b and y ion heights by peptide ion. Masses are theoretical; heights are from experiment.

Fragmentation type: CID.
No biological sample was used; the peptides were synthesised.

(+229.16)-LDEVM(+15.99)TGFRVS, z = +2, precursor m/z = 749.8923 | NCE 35
343.254 18 <b1>
361.219 7 <y3>
456.734 1 <y8²⁺>
458.281 100 <b2>
508.288 4 <y4>
565.309 14 <y5>
587.324 51 <b3>
647.837 91 <b9²⁺>
666.357 13 <y6>
686.392 40 <b4>
697.371 50 <b10²⁺>
813.392 7 <y7>
833.428 14 <b5>
912.461 22 <y8>
934.475 10 <b6>
991.497 9 <b7>
1041.503 51 <y9>
1138.565 9 <b8>
1156.530 20 <y10>

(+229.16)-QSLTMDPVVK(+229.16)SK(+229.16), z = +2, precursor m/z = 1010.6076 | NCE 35
358.229 4 <b1>
376.276 2 <y1>
445.261 3 <b2>
463.308 3 <y2>
558.345 19 <b3>
615.895 2 <y7²⁺>
659.393 5 <b4>
681.415 2 <y8²⁺>
779.457 3 <b10²⁺>
790.433 5 <b5>
820.566 10 <y3>
822.973 4 <b11²⁺>
831.997 5 <y11²⁺>
905.460 88 <b6>
919.634 6 <y4>
1101.581 5 <b8>
1115.755 100 <y6>
1200.650 6 <b9>
1230.782 9 <y7>
1361.823 6 <y8>
1462.870 9 <y9>
1557.907 2 <b10>
1575.954 2 <y10>
1644.939 2 <b11>
1662.986 4 <y11>

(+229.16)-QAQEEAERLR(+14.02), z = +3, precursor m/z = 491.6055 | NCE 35
189.135 18 <y1>
229.664 33 <y3²⁺>
294.185 1 <y4²⁺>
302.219 10 <y2>
329.703 76 <y5²⁺>
358.229 16 <b1>
394.225 100 <y6²⁺>
429.266 23 <b2>
458.320 3 <y3>
557.324 24 <b3>
558.294 27 <y9²⁺>
586.299 44 <b8²⁺>
587.362 18 <y4>
642.841 20 <b9²⁺>
658.399 71 <y5>
686.367 42 <b4>
787.442 4 <y6>
815.410 20 <b5>
886.447 2 <b6>
1015.489 7 <b7>

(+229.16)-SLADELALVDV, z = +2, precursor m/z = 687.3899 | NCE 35
332.182 17 <y3>
445.266 17 <y4>
516.303 8 <y5>
616.350 17 <b4>
629.387 100 <y6>
858.477 17 <b6>
929.514 58 <b7>
1042.598 58 <b8>

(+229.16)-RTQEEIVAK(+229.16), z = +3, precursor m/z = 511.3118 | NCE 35
193.639 2 <b1²⁺>
244.163 2 <b2²⁺>
273.694 3 <y3²⁺>
308.192 3 <b3²⁺>
330.236 1 <y4²⁺>
372.714 32 <b4²⁺>
376.276 52 <y1>
386.271 4 <b1>
394.758 2 <y5²⁺>
437.235 100 <b5²⁺>
447.313 100 <y2>
459.279 9 <y6²⁺>
487.319 16 <b2>
493.777 99 <b6²⁺>
523.308 4 <y7²⁺>
543.311 55 <b7²⁺>
546.381 68 <y3>
573.832 2 <y8²⁺>
578.830 24 <b8²⁺>
615.378 2 <b3>
659.465 32 <y4>
744.420 4 <b4>
788.508 11 <y5>
873.463 10 <b5>
986.547 8 <b6>
1085.615 2 <b7>
1156.652 2 <b8>

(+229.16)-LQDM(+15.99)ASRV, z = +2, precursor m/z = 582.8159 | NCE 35
343.254 40 <b1>
471.313 40 <b2>
524.276 80 <b7²⁺>
586.340 100 <b3>

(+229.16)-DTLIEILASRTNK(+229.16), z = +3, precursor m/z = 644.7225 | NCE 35
345.197 16 <b1>
376.276 9 <y1>
417.753 4 <y5²⁺>
446.245 11 <b2>
453.272 4 <y6²⁺>
490.319 13 <y2>
509.814 4 <y7²⁺>
559.329 27 <b3>
566.356 100 <y8²⁺>
591.366 47 <y3>
630.877 76 <y9²⁺>
671.401 18 <b10²⁺>
672.413 29 <b4>
687.419 20 <y10²⁺>
721.924 4 <b11²⁺>
743.961 22 <y11²⁺>
747.467 4 <y4>
778.946 7 <b12²⁺>
794.485 60 <y12²⁺>
801.456 89 <b5>
834.500 9 <y5>
905.537 4 <y6>
914.540 29 <b6>
1018.621 4 <y7>
1027.624 9 <b7>
1098.661 7 <b8>
1260.747 2 <y9>

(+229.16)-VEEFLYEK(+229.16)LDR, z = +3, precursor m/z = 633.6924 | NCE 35
329.239 2 <b1>
380.748 7 <y4²⁺>
458.281 3 <b2>
526.801 3 <y6²⁺>
583.343 1 <y7²⁺>
587.324 7 <b3>
656.877 9 <y8²⁺>
721.398 5 <y9²⁺>
734.392 7 <b4>
748.924 8 <b8²⁺>
785.919 7 <y10²⁺>
805.466 5 <b9²⁺>
847.476 7 <b5>
862.979 100 <b10²⁺>
1010.540 2 <b6>
1052.594 2 <y6>
1139.582 4 <b7>
1570.831 1 <y10>

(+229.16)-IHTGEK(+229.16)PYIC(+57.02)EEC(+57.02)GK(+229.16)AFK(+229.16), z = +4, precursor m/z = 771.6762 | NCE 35
343.254 14 <b1>
375.566 1 <b6³⁺>
376.276 9 <y1>
433.249 1 <y7³⁺>
476.264 2 <y8³⁺>
476.323 3 <y4²⁺>
480.313 7 <b2>
499.966 2 <b9³⁺>
504.834 8 <y5²⁺>
523.344 9 <y2>
529.607 1 <y9³⁺>
553.309 3 <b10³⁺>
562.845 38 <b6²⁺>
581.361 5 <b3>
584.849 20 <y6²⁺>
594.381 11 <y3>
611.371 2 <b7²⁺>
638.382 5 <b4>
639.338 3 <b12³⁺>
649.371 14 <y7²⁺>
654.007 5 <y12³⁺>
692.903 16 <b8²⁺>
711.688 2 <b14³⁺>
713.892 13 <y8²⁺>
749.445 52 <b9²⁺>
773.093 3 <y13³⁺>
793.907 23 <y9²⁺>
816.107 6 <y14³⁺>
829.460 6 <b10²⁺>
830.774 21 <b15³⁺>
835.115 24 <y15³⁺>
850.449 14 <y10²⁺>
854.453 12 <b16³⁺>
868.797 34 <y16³⁺>
893.982 14 <b11²⁺>
903.476 13 <b17³⁺>
914.483 100 <y17³⁺>
931.981 5 <y11²⁺>
951.639 2 <y4>
958.503 14 <b12²⁺>
980.507 66 <y12²⁺>
1008.661 3 <y5>
1038.518 2 <b13²⁺>
1067.029 2 <b14²⁺>
1124.683 3 <b6>
1159.136 3 <y13²⁺>
1168.691 2 <y6>
1223.657 2 <y14²⁺>
1252.168 1 <y15²⁺>
1297.734 2 <y7>
1354.711 2 <b17²⁺>
1384.799 5 <b8>

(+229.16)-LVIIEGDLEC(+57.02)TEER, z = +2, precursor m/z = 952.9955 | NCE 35
304.162 10 <y2>
343.254 45 <b1>
433.204 1 <y3>
442.323 71 <b2>
534.252 6 <y4>
554.732 7 <y9²⁺>
555.407 80 <b3>
668.491 44 <b4>
675.796 17 <y11²⁺>
694.282 40 <y5>
732.338 6 <y12²⁺>
781.872 1 <y13²⁺>
797.533 59 <b5>
823.325 12 <y6>
854.555 9 <b6>
936.409 100 <y7>
969.582 73 <b7>
1051.436 13 <y8>
1082.666 15 <b8>
1108.458 75 <y9>
1211.708 59 <b9>
1237.500 61 <y10>
1350.584 61 <y11>
1371.739 6 <b10>
1463.668 53 <y12>
1472.787 2 <b11>
1562.737 40 <y13>
1601.829 12 <b12>
1730.872 17 <b13>

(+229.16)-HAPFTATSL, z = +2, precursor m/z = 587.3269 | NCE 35
219.134 11 <y2>
320.182 12 <y3>
341.697 8 <b4²⁺>
367.229 9 <b1>
391.219 3 <y4>
392.221 26 <b5²⁺>
427.740 72 <b6²⁺>
438.266 40 <b2>
478.264 100 <b7²⁺>
492.266 9 <y5>
521.780 55 <b8²⁺>
535.319 3 <b3>
682.387 32 <b4>
736.388 22 <y7>
783.435 20 <b5>
807.425 5 <y8>
854.472 48 <b6>
955.520 15 <b7>

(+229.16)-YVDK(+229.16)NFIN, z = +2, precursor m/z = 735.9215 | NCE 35
393.213 8 <y3>
482.797 5 <b4²⁺>
492.302 5 <b2>
539.818 15 <b5²⁺>
607.329 48 <b3>
613.353 74 <b6²⁺>
669.895 100 <b7²⁺>
864.514 26 <y5>
964.587 1 <b4>
979.541 5 <y6>
1078.630 7 <b5>
1225.698 2 <b6>

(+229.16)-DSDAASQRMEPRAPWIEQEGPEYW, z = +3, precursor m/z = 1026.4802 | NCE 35
345.197 8 <b1>
368.160 3 <y2>
432.229 3 <b2>
530.765 13 <b8²⁺>
547.256 42 <b3>
594.256 4 <y4>
596.285 8 <b9²⁺>
618.293 6 <b4>
651.277 6 <y5>
660.806 76 <b10²⁺>
689.330 8 <b5>
709.333 1 <b11²⁺>
776.362 5 <b6>
780.320 1 <y6>
787.383 12 <b12²⁺>
822.902 7 <b13²⁺>
871.428 1 <b14²⁺>
904.421 94 <b7>
908.378 5 <y7>
943.939 8 <y15²⁺>
964.468 47 <b15²⁺>
1009.459 2 <y16²⁺>
1085.531 27 <b17²⁺>
1087.510 3 <y17²⁺>
1149.560 8 <b18²⁺>
1150.505 3 <y9>
1151.539 2 <y18²⁺>
1191.562 3 <b9>
1195.055 3 <y19²⁺>
1214.082 30 <b19²⁺>
1230.574 2 <y20²⁺>
1242.592 8 <b20²⁺>
1266.092 100 <y21²⁺>
1320.605 8 <b10>
1323.606 4 <y22²⁺>
1355.640 12 <b22²⁺>
1367.122 24 <y23²⁺>
1433.637 3 <y11>
1437.172 5 <b23²⁺>
1504.674 2 <y12>
1757.828 35 <y14>